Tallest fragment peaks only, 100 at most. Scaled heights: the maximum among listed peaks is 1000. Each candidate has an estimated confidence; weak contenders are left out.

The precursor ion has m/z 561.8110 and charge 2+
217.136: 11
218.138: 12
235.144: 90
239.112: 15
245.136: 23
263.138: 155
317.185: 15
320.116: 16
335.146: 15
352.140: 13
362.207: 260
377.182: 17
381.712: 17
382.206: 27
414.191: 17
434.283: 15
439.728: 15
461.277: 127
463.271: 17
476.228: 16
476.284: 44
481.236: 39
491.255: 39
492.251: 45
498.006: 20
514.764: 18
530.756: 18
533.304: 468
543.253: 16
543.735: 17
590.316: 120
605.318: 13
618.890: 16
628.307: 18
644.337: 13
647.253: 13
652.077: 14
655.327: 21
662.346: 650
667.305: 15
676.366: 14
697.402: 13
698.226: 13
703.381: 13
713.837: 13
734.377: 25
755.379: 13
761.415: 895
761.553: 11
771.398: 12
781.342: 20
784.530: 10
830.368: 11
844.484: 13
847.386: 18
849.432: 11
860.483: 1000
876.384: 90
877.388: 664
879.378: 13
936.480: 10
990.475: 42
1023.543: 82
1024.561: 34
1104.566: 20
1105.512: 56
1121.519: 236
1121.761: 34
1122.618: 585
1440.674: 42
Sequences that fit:
1. VYVVEGSK(hib)R, probability 90%
Precursor error: -0.6 ppm | Matched intensity: 69% | Backbone bonds with an ion: 7 of 8 | Species: Mus musculus
Interpreted peaks:
ion	m/z
y3	476.284
y4	533.304
y5	662.346
y6	761.415
y7	860.483
y8	1023.543
b2	263.138
b3	362.207
b4	461.277
b5	590.316
b7	734.377
y5-H2O	644.337
a2	235.144
prec	1122.618

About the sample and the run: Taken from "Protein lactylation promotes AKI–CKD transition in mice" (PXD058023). The biological source of the sample is Mus musculus. Sample conditions: material: kidney. The peptides come from proteins digested with trypsin. Acquisition was done on timsTOF Pro. Multiply charged fragments may be listed at their singly charged m/z, since the data were charge-deconvoluted.